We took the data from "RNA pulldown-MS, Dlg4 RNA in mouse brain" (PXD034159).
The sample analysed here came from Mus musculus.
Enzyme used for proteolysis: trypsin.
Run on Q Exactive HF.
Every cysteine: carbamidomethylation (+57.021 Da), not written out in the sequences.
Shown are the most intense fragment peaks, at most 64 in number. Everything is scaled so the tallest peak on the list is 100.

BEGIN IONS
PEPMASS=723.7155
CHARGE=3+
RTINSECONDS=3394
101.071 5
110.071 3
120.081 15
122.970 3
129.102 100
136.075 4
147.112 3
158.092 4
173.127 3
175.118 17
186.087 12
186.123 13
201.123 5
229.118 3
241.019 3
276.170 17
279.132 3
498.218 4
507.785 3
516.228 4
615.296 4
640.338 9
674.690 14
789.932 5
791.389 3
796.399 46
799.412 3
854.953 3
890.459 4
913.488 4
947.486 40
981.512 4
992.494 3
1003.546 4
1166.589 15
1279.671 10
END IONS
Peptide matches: {"FKGEETVVIGQGKPYVFDR": "probable"}
Modified residues: none
Formula: C100H153N25O29
Calculated mass: 2168.1266 Da
Mass error: -0.9 ppm
Matched intensity: 63%
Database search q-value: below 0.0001
Observed mass: 2168.125 Da
Order taken from the database: G3-E5, T6-V7, G10-Q11, G12-K13, P14-D18
Peak annotations:
* 101.071 = imm(Q)
* 120.081 = imm(F)
* 136.075 = imm(Y)
* 158.092 = y1-NH3
* 173.127 = int(TV-CO)
* 175.118 = y1
* 186.087 = int(GQ)
* 186.123 = int(KG)
* 201.123 = int(TV)
* 276.170 = b2
* 640.338 = y11(2+)
* 674.690 = y18(3+)
* 789.932 = y14(2+)
* 791.389 = b7
* 796.399 = y6
* 890.459 = b8
* 947.486 = y17(2+)
* 981.512 = y8
* 1003.546 = b9
* 1166.589 = y10
* 1279.671 = y11